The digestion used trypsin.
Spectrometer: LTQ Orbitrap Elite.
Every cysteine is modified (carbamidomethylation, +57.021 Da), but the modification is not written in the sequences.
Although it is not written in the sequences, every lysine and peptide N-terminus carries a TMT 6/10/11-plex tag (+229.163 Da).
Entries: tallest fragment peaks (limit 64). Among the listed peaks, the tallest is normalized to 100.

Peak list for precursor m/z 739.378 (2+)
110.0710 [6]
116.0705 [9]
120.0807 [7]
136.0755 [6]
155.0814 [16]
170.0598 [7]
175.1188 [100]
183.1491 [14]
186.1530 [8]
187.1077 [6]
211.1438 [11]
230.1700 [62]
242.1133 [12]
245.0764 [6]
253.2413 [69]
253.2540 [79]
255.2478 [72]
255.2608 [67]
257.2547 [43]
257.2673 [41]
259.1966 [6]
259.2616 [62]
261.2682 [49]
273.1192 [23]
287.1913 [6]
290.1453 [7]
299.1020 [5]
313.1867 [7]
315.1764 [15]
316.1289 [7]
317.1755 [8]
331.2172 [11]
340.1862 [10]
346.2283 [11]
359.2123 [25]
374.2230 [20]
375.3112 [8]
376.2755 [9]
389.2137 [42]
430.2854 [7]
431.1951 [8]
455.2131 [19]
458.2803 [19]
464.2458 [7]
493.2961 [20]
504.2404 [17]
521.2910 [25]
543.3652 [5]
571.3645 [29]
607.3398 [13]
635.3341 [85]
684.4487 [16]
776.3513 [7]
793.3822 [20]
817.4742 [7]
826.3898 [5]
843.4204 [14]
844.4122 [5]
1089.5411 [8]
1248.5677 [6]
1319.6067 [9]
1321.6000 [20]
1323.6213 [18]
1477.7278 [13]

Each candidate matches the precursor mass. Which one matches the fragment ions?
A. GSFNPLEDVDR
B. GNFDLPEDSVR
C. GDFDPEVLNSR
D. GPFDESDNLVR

The answer is A, GSFNPLEDVDR.

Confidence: very strong, 99%
Ions assigned: imm F = 120.0807 | y1 = 175.1188 | intact tag = 230.1700 | a1 = 259.1966 | y2-NH3 = 273.1192 | b1 = 287.1913 | y2 = 290.1453 | internal-PLE = 340.1862 | a2 = 346.2283 | b2 = 374.2230 | y3 = 389.2137 | internal-PLED = 455.2131 | a3 = 493.2961 | y4 = 504.2404 | b3 = 521.2910 | a4 = 607.3398 | b4 = 635.3341 | y7-NH3 = 826.3898 | y7 = 843.4204 | b8 = 1089.5411